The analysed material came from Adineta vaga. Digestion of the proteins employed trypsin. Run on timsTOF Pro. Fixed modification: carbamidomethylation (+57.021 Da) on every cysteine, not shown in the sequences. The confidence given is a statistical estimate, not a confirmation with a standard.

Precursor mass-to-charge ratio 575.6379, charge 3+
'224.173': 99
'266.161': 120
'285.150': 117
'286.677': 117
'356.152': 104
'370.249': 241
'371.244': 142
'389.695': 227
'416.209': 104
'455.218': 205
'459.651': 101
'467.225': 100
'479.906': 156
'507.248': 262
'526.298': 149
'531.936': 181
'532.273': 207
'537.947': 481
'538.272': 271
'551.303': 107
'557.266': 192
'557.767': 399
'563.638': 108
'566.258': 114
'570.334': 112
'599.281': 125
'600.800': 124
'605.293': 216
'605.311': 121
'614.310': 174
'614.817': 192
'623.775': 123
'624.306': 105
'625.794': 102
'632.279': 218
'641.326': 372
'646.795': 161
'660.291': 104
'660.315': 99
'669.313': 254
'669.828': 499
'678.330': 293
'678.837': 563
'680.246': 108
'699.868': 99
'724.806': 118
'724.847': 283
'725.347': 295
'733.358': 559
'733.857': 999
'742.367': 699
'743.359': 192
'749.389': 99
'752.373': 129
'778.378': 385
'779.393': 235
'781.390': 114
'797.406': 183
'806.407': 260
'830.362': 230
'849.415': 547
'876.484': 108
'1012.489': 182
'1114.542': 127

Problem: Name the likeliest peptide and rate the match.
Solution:
1. LKQELAYTHDELHK [99%]

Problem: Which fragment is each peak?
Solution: 526.298: y4 | 641.326: y5 | 778.378: y6 | 389.695: y6++ | 557.266: y9++ | 678.330: y11++ | 742.367: y12++ | 806.407: y13++ | 370.249: b3 | 266.161: y2-H2O | 624.306: y5-NH3 | 605.293: y10-NH3++ | 669.828: y11-NH3++ | 733.358: y12-H2O++ | 733.857: y12-NH3++ | 797.406: y13-H2O++ | 224.173: b2-H2O | 781.390: b13-NH3++